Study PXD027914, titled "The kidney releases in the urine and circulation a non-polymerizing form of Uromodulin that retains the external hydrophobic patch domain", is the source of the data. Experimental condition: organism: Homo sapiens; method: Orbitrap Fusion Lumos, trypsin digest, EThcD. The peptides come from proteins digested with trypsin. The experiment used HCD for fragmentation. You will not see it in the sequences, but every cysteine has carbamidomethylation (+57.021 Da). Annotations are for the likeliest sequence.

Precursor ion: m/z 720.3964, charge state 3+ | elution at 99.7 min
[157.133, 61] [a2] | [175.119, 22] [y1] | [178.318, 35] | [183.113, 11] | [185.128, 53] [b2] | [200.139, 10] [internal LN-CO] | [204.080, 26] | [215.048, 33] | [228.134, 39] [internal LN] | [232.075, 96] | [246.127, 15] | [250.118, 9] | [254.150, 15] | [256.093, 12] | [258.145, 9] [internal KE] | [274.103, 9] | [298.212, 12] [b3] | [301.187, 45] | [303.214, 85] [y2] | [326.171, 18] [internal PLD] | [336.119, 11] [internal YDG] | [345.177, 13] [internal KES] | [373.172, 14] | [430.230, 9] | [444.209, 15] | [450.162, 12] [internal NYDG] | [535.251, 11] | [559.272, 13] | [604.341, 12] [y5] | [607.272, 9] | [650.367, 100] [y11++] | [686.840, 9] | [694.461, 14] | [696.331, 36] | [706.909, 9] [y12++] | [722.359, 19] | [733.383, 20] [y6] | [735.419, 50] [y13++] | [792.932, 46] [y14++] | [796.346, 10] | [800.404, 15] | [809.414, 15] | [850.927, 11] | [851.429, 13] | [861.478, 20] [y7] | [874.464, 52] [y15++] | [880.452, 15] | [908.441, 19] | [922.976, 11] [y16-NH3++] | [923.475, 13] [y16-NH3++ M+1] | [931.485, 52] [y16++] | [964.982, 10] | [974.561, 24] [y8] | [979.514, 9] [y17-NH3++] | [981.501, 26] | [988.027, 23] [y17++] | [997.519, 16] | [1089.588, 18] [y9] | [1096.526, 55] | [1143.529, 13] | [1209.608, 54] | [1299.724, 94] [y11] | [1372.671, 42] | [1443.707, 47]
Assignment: ALLNYDGLPLDIKESVDKR
How sure: 99%
Mods: none
Molecular formula: C96H159N25O31
Measured neutral mass: 2158.167 Da
Residues whose order the peaks leave open: A1-L2, P9-L10, S15-D17
Likely interfering peptide: ACIDTGVAYLDTAIHEEPGK, 3+, precursor 720.68. Ions: b2 232.075, y3 301.187, y4 430.230, y5 559.272, y6 696.331, y7 809.414, y8 880.452, y9 981.501, y10 1096.526, y11 1209.608, y12 1372.671, y13 1443.707